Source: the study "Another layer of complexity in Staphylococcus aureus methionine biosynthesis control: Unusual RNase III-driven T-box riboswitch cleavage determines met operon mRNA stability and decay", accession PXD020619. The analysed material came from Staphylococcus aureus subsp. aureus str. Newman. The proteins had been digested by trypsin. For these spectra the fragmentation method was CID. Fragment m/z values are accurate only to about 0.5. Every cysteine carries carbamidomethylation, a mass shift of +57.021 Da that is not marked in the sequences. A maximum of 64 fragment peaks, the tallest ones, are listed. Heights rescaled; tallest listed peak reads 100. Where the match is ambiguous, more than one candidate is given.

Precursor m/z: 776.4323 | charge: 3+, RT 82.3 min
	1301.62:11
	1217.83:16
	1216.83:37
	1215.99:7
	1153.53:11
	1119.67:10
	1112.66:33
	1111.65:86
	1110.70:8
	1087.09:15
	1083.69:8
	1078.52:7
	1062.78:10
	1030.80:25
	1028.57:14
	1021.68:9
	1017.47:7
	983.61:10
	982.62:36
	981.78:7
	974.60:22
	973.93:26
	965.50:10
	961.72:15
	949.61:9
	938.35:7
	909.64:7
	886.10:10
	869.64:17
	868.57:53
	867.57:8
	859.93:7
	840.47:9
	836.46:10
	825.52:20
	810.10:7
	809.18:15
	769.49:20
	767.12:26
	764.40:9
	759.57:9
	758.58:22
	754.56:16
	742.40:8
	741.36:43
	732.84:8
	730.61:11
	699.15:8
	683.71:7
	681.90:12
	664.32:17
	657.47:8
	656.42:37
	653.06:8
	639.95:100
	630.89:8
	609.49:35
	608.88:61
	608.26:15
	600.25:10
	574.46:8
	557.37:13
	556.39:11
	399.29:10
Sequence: R(+10)FNEVLVNEPSAK(+8)DTVEILK(+8)
Assignment confidence: 99%
Modifications: a heavy SILAC label on R1, a heavy SILAC label on K13 and a heavy SILAC label on K20
Molecular formula: C84[13C]18H169N19[15N]8O33
Calculated mass: 2326.2743 Da
Precursor mass error: +0.3 ppm
Share of listed intensity explained: 56%
Backbone bonds with an ion: 14 of 19
Protein: ATP-dependent Clp protease ATP-binding subunit ClpL (clpL, Q99R88)
Organism: Staphylococcus aureus
Stretches of unproven order: R1-E4, S11-A12, D14-T15
Matched peaks:
b9 1111.65
y11(2+) 608.88
b7 868.57
b5 656.42
y11 1216.83
b8 982.62
y5 609.49
b9 isotope 1112.66
b17(2+) 973.93
b18(2+) 1030.80
y7 825.52
b6 769.49
b7 isotope 869.64
y11 isotope 1217.83
b19(2+) 1087.09
y8 961.72
b4 557.37
y13(2+) 730.61
b9(2+) 556.39
y15(2+) 836.46
y10 1119.67
y16(2+) 886.10
b8 isotope 983.61
b18-H2O(2+) 1021.68
a9 1083.69
b5 isotope 657.47
b15(2+) 859.93
b16(2+) 909.64